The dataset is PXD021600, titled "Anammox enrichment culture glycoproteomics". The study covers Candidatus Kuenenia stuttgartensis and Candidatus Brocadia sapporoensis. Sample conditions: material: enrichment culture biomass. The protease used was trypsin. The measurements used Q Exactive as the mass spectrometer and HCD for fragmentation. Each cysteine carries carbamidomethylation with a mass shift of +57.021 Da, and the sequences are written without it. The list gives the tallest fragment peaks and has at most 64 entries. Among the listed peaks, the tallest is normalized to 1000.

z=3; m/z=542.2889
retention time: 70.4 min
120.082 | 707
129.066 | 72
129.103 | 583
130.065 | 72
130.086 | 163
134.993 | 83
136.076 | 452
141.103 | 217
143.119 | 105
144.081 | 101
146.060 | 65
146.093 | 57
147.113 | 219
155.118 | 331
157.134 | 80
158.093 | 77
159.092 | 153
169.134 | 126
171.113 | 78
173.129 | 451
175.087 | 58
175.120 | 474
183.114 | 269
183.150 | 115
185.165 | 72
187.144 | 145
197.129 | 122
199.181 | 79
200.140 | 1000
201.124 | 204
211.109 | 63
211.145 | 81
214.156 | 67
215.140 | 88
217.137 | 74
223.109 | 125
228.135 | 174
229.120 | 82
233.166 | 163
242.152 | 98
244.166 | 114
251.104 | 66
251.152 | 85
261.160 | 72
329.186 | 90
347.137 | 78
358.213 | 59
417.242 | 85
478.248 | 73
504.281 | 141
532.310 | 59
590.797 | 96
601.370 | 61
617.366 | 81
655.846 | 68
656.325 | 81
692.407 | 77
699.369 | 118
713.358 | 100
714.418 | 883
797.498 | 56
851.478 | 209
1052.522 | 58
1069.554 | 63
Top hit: NISIQW[Dioxidation]HPLSLER
Certainty: 90%
Mods: dioxidation on W6 | Elemental formula: C72H113N21O22 | Precursor mass error: +4.9 ppm | Protein match: Nitrite oxidoreductase subunit C (nrxC, Q1PZD4) | Protein's organism: Kuenenia stuttgartiensis | Neutral mass: 1623.845 Da | Residues the ladder does not order: N1-I2, I4-Q5, S10-E12
Matched peaks:
mz,ion
158.093,y1-NH3
159.092,imm. W
175.120,y1
200.140,a2
211.109,b2-NH3
228.135,b2
329.186,internal SIQ
504.281,y4
590.797,y9-NH3++
617.366,y5
655.846,y10++
699.369,y11++
714.418,y6
851.478,y7
1052.522,y8-NH3
1069.554,y8